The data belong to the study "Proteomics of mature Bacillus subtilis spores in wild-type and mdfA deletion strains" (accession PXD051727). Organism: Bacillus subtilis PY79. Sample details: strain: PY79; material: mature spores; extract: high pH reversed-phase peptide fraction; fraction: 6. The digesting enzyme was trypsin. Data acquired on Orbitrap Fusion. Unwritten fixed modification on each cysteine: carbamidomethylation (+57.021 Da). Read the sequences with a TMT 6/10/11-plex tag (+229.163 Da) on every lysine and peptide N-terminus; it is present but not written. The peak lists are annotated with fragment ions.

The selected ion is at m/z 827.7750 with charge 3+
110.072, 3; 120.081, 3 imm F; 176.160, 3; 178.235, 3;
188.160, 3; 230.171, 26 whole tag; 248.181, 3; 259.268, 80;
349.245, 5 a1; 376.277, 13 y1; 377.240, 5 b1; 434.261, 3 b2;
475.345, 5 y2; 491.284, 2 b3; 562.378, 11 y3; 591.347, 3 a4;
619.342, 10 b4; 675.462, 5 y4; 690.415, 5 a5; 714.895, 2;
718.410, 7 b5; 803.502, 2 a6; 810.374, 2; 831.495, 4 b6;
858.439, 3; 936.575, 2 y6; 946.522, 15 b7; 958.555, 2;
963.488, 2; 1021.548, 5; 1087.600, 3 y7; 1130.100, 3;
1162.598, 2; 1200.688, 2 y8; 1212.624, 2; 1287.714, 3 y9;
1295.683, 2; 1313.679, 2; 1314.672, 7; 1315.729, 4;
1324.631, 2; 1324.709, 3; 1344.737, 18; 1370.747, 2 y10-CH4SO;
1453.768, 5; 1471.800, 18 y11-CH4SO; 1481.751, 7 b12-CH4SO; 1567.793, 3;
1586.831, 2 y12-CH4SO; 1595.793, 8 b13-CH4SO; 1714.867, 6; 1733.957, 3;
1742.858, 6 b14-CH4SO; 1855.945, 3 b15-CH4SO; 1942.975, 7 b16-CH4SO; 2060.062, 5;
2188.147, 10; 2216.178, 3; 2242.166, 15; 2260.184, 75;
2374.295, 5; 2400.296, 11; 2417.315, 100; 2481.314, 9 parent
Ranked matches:
1. FGGQVLDTM[+15.9949]SIENFISVK with a sodium ion in place of a proton (+21.982 Da) (unlocalised), strong
Protein: NADH dehydrogenase (ahpF, P42974)
Neutral mass: 2480.303 Da